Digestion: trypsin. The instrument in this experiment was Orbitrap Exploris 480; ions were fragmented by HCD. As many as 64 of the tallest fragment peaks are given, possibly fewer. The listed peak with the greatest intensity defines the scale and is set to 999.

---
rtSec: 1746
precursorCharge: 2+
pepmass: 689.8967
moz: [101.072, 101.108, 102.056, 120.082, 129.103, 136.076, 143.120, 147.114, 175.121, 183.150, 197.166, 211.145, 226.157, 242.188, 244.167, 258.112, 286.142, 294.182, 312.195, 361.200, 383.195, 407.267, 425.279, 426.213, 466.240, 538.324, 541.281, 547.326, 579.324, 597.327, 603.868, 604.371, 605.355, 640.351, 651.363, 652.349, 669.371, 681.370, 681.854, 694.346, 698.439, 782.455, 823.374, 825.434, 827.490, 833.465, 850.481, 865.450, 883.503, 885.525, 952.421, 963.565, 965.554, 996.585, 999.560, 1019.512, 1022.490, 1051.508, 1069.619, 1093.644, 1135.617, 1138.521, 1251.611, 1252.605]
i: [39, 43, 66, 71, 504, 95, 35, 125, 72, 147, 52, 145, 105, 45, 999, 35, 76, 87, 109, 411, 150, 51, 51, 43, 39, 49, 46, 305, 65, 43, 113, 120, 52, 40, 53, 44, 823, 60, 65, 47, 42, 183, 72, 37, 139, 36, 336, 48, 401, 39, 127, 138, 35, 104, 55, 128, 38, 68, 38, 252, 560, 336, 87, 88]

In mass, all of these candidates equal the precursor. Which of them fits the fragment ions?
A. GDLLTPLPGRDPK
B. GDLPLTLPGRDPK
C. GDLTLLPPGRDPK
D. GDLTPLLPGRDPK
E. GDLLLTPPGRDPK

B - GDLPLTLPGRDPK. Series b and y, matched ions: 10 for A, 13 for B, 8 for C, 10 for D and 8 for E.

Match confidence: confident, 99%
Ions assigned: 244.167 [y2], 669.371 [y6], 1135.617 [b11], 129.103 [y1-H2O], 883.503 [y8], 547.326 [y10++], 1093.644 [y10], 782.455 [y7], 383.195 [b4], 183.150 [internal LP-CO], 211.145 [internal LP], 147.114 [y1], 604.371 [y11++ iso1], 603.868 [y11++], 312.195 [internal PLT], 226.157 [y2-H2O], 996.585 [y9], 294.182 [internal PLT-H2O], 286.142 [b3], 651.363 [y6-H2O], 425.279 [internal LPLT], 538.324 [y10-H2O++], 652.349 [y6-NH3], 597.327 [b6], 101.108 [imm K], 426.213 [internal PGRD]